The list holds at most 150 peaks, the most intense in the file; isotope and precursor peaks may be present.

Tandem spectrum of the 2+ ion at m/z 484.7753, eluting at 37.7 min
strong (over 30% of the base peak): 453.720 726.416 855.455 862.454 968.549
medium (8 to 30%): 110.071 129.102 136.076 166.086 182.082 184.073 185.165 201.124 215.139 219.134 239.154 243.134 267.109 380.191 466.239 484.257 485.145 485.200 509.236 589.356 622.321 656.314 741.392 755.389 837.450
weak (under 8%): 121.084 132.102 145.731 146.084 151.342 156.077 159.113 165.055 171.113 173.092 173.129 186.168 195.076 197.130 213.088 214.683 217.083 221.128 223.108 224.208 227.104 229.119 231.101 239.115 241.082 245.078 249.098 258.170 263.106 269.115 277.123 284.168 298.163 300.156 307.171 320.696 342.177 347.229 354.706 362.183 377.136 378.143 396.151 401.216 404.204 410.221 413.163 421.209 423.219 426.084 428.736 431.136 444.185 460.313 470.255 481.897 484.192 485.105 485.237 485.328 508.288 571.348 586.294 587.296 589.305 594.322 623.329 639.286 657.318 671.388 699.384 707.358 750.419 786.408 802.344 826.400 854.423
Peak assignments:
  110.071 imm H
  132.102 y1
  201.124 y2-H2O
  215.139 a2
  219.134 y2
  243.134 b2
  347.229 y3
  354.706 y6-H2O++
  362.183 b3-H2O
  378.143 EHE-H2O internal
  380.191 b3
  396.151 EHE internal
  410.221 b7-H2O++
  460.313 y4
  508.288 HEIK internal
  509.236 b4
  571.348 y5-H2O
  589.356 y5
  594.322 a5
  622.321 b5
  623.329 b5 isotope
  726.416 y6
  750.419 b6
  837.450 b7
  855.455 y7
Possible identities:
1. IEHEIKSL (prob. 95%)
Modifications: none | Elemental formula: C43H73N11O14 | Calculated mass: 967.5338 Da | Mass error: +2.3 ppm | Explained intensity: 36% | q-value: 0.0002 | Source protein: Signal transducer and activator of transcription 1-alpha/beta (STAT1, P42224) | Observed mass: 967.536 Da | Residues the ladder does not order: none

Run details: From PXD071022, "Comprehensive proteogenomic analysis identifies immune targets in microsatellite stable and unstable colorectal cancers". The sample comes from Homo sapiens. Experimental condition: material: primary tumor tissue (large intestine); clinical group: colorectal adenocarcinoma; extract: HLA class I peptides (W6/32 immunoprecipitation). These peptides were analyzed without prior protease digestion. Run on Orbitrap Ascend.